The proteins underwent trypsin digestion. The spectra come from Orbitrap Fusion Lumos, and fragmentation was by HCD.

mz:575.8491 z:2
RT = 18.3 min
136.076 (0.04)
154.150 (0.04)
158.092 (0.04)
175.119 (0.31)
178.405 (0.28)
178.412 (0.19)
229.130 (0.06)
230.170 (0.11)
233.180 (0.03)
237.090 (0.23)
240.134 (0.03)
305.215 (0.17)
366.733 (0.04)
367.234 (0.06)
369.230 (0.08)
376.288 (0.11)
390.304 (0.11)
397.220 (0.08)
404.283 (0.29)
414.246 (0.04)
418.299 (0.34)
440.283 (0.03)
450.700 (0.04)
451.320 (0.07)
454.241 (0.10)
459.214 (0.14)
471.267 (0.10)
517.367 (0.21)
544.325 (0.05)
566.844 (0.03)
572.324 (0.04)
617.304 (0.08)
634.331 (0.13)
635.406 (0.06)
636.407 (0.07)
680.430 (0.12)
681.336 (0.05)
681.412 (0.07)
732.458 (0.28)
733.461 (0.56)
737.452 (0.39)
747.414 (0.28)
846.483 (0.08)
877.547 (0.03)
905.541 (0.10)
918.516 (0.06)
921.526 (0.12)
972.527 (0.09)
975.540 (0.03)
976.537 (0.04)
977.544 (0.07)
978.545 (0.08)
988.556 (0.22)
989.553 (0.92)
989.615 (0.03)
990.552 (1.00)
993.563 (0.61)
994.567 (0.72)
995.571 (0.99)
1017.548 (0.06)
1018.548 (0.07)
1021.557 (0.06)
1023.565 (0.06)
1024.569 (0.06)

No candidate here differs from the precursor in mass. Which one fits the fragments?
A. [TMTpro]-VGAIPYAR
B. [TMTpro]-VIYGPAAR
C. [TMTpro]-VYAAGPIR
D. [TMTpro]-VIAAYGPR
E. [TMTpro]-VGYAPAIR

Best fit: B

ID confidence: near certain, 99%
Annotation: 136.076 -> Imm-Y, 158.092 -> y1-NH3, 175.119 -> y1, 229.130 -> y2-NH3, 240.134 -> int. PAA, 305.215 -> cleaved tag, 376.288 -> a1, 397.220 -> y4-NH3, 404.283 -> b1, 414.246 -> y4, 454.241 -> y5-NH3, 471.267 -> y5, 517.367 -> b2, 566.844 -> precursor-H2O^2, 617.304 -> y6-NH3, 634.331 -> y6, 680.430 -> b3, 737.452 -> b4, 747.414 -> y7, 877.547 -> a6, 905.541 -> b6